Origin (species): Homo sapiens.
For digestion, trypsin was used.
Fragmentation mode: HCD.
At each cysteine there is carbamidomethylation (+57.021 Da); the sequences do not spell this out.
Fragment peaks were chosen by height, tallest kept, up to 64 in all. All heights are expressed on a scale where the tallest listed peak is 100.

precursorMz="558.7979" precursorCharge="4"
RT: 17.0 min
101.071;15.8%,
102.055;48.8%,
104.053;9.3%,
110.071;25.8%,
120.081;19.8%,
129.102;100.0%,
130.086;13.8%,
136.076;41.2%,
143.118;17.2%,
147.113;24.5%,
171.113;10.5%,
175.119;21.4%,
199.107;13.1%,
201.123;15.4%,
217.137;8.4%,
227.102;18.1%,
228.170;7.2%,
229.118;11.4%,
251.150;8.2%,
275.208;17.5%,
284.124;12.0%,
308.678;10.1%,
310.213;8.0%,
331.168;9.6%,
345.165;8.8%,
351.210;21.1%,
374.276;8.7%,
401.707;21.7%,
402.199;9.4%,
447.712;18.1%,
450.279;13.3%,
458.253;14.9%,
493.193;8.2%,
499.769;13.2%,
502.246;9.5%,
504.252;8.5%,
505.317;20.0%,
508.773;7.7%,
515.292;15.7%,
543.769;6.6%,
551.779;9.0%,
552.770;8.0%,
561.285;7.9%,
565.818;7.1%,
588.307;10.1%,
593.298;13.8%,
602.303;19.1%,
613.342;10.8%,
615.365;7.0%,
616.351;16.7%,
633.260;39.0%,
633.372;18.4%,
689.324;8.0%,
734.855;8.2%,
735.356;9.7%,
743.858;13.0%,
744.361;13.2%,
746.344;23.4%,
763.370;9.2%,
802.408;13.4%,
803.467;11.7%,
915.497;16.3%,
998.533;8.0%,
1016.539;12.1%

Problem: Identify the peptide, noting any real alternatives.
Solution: (-17.03)-QSYRDLKEVTPEGLQMVKK [0.99]

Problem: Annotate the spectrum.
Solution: 101.071 immonium Q; 102.055 immonium E; 104.053 immonium M; 129.102 y1-H2O; 130.086 y1-NH3; 136.076 immonium Y; 147.113 y1; 275.208 y2; 284.124 PEG internal; 308.678 y5-NH3++; 374.276 y3; 458.253 y8-NH3++; 502.246 b8++; 505.317 y4; 515.292 y9++; 551.779 b9++; 565.818 y10++; 593.298 b10-H2O++; 602.303 b10++; 616.351 y5-NH3; 633.260 b5; 633.372 y5; 734.855 b13-H2O++; 735.356 b13-NH3++; 743.858 b13++; 744.361 b13++ isotope; 746.344 b6; 915.497 y8-NH3

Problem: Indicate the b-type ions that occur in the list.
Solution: b5, b6, b8, b9, b10 and b13.

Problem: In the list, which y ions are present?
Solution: y1, y2, y3, y4, y5, y9 and y10.

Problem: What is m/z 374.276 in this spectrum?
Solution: That's y3 at m/z 374.276, in other words the last 3 residues (VKK), charge 1+.

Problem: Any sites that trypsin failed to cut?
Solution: The enzyme failed to cut after R4, K7 and K18, giving a count of 3.